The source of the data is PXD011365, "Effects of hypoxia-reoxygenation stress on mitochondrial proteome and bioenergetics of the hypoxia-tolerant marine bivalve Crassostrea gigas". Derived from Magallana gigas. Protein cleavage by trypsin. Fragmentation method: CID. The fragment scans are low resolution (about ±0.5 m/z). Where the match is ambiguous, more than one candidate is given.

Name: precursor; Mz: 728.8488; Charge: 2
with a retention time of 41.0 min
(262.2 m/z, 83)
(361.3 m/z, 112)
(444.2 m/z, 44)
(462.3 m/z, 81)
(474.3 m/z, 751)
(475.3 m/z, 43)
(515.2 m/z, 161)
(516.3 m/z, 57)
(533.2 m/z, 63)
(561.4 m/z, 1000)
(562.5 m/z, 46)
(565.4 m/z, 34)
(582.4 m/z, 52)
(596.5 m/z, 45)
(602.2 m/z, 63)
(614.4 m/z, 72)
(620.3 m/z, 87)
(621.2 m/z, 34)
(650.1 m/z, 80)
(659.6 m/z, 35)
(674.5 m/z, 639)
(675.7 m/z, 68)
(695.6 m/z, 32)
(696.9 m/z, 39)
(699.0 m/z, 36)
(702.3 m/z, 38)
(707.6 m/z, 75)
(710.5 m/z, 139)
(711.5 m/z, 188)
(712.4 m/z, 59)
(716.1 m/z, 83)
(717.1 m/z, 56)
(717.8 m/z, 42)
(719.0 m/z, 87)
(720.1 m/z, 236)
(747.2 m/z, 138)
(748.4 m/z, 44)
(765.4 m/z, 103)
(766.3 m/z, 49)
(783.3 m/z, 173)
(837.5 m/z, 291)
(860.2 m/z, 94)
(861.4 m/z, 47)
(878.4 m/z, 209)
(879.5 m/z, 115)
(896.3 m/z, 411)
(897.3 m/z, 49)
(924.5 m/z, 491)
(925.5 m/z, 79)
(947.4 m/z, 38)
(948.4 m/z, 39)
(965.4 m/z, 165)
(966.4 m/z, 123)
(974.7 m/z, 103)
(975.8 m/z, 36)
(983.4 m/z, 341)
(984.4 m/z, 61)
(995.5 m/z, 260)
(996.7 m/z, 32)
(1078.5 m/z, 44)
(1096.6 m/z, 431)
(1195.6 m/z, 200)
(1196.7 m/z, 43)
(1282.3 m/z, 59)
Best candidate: NM[Oxidation]VTASYISPAMR
Confidence: 0.99
Other candidates: -
Modifications: oxidation on M2
Elemental formula: C61H101N17O20S2
Precursor error: -1.4 ppm
Explained intensity: 73%
Cleavages seen: 8 of 12
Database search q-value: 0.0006
Labelled peaks:
| m/z | ion |
|---|---|
| 262.2 | b2 |
| 361.3 | b3 |
| 444.2 | b4-H2O |
| 462.3 | b4 |
| 474.3 | y4 |
| 475.3 | y4 iso1 |
| 515.2 | b5-H2O |
| 533.2 | b5 |
| 561.4 | y5 |
| 562.5 | y5 iso1 |
| 620.3 | b6 |
| 621.2 | b6 iso1 |
| 674.5 | y6 |
| 720.1 | precursor-H2O²⁺ |
| 765.4 | b7-H2O |
| 783.3 | b7 |
| 837.5 | y7 |
| 878.4 | b8-H2O |
| 896.3 | b8 |
| 897.3 | b8 iso1 |
| 924.5 | y8 |
| 925.5 | y8 iso1 |
| 983.4 | b9 |
| 984.4 | b9 iso1 |
| 995.5 | y9 |
| 996.7 | y9 iso1 |
| 1078.5 | y10-H2O |
| 1096.6 | y10 |
| 1195.6 | y11 |
| 1196.7 | y11 iso1 |